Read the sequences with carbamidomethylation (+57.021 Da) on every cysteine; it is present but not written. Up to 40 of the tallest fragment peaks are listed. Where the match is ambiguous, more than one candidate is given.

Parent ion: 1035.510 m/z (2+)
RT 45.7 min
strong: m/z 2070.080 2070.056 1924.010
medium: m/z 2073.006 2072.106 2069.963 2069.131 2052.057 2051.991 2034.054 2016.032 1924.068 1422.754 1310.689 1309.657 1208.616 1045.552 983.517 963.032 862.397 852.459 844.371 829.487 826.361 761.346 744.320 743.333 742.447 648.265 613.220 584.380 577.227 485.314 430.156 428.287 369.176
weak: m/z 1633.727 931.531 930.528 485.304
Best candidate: NADEFALTYDTSGTVGPAIK
Confidence: 99%
Modified residues: none
Formula: C91H140N22O33
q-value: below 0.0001
Source protein: DUF4237 domain-containing protein (D1632_11045, A0A3M7LBH5)
Protein positions: 42-61
Neutral mass: 2069.005 Da
Residues the ladder does not order: N1-E4, G13-T14, P17-K20
Fragment assignments:
428.29 y4
485.30 y5 +G
584.38 y6 +V
742.45 y8 +GT
829.49 y9 +S
930.53 y10 +T
1045.55 y11 +D
1208.62 y12 +Y
1309.66 y13 +T
1422.75 y14 +L
430.16 b4
577.23 b5 +F
648.27 b6 +A
761.35 b7 +L
862.40 b8 +T
743.33 b7-18
744.32 b7-17
931.53 y10 iso1

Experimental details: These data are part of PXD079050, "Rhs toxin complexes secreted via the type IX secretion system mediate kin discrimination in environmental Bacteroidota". Organism(s): Chryseobacterium nematophagum. Conditions of this sample: material: culture supernatant (secreted proteins); time: overnight culture; extract: TCA precipitation. The protein sample was treated with trypsin for digestion. Acquisition instrument: timsTOF HT.